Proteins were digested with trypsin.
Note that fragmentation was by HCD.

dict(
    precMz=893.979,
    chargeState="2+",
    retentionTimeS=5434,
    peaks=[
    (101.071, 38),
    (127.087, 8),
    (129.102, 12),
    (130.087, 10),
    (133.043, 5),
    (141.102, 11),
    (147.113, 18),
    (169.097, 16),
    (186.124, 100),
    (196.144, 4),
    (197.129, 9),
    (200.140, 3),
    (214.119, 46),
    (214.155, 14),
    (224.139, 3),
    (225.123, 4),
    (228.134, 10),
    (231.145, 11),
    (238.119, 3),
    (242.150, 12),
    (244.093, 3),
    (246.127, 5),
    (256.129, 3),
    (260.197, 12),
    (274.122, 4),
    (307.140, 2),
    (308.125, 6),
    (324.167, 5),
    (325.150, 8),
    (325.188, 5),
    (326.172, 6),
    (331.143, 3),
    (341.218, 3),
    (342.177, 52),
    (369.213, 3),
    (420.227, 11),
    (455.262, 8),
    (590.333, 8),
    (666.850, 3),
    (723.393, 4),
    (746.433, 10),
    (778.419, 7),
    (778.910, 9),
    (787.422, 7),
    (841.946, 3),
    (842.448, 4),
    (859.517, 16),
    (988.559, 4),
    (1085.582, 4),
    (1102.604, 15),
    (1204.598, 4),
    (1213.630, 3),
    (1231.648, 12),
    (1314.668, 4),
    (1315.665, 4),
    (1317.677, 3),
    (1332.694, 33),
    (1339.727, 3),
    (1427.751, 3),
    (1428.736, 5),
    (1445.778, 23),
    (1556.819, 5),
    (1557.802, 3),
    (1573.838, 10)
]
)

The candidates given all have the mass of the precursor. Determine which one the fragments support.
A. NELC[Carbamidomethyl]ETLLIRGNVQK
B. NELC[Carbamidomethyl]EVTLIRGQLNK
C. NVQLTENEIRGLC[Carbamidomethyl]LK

C: NVQLTENEIRGLC[Carbamidomethyl]LK.

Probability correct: 0.99
Annotation:
186.124  a2
342.177  b3
214.119  b2
101.071  imm. Q
1332.694  y11
1445.778  y12
147.113  y1
859.517  y7
1102.604  y9
214.155  int. QL-CO
129.102  y1-H2O
242.150  int. QL
1231.648  y10
260.197  y2
420.227  y3
1573.838  y13
228.134  int. VQ
130.087  y1-NH3
746.433  y6
778.910  y13-NH3^2
455.262  b4
590.333  y5
325.150  b3-NH3
778.419  y13-H2O^2
787.422  y13^2
246.127  int. LC[Carbamidomethyl]-CO
133.043  imm. C(cam)
324.167  b3-H2O
1556.819  y13-NH3
988.559  y8
274.122  int. LC[Carbamidomethyl]
723.393  y12^2
1085.582  y9-NH3
1315.665  y11-NH3
666.850  y11^2
1213.630  y10-H2O
244.093  int. EN
200.140  int. VQ-CO
341.218  int. VQL
331.143  int. GLC[Carbamidomethyl]